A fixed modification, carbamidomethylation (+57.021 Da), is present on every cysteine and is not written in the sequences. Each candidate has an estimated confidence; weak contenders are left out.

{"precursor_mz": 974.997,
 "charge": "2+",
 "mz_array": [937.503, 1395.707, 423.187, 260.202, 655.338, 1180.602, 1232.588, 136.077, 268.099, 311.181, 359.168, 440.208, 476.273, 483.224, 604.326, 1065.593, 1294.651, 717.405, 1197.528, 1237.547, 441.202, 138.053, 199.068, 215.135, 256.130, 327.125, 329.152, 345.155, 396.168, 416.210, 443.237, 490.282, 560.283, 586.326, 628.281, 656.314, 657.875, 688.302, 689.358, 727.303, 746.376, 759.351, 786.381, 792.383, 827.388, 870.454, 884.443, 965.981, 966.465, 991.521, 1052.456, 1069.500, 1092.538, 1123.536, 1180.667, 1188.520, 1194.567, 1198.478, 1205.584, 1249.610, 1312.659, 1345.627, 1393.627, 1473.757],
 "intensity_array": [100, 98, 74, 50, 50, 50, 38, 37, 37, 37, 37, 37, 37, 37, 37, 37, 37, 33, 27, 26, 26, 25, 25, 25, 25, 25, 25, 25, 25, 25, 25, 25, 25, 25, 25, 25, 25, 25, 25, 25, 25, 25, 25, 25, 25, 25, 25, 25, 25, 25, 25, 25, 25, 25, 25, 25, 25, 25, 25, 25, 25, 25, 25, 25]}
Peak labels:
m/z 476.273: y4+
m/z 604.326: y5+ +Q
m/z 717.405: y6+ +L
m/z 937.503: y8+ +GY
m/z 1065.593: y9+ +K
m/z 1180.602: y10+ +D
m/z 1294.651: y11+ +N
m/z 1395.707: y12+ +T
m/z 441.202: b4+
m/z 655.338: b6+ +LT
m/z 1069.500: b10+
m/z 1232.588: b11+ +Y
m/z 586.326: y5-H2O+
m/z 689.358: y12-H2O++
m/z 746.376: y13-NH3++
m/z 423.187: b4-H2O+
m/z 965.981: p-H2O++
m/z 966.465: p-NH3++
m/z 136.077: Y immonium
Plausible peptides:
  (-17.03)-QLDTLTNDKGYLQSELK	high, 99%
Calculated mass: 1947.9789 Da
Share of listed intensity explained: 40%
Order taken from the database: Q1-T4, S14-K17

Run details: The sample is from Sus scrofa domesticus. Sample conditions: material: spermatozoa. Protease: trypsin. MS instrument: TripleTOF 5600.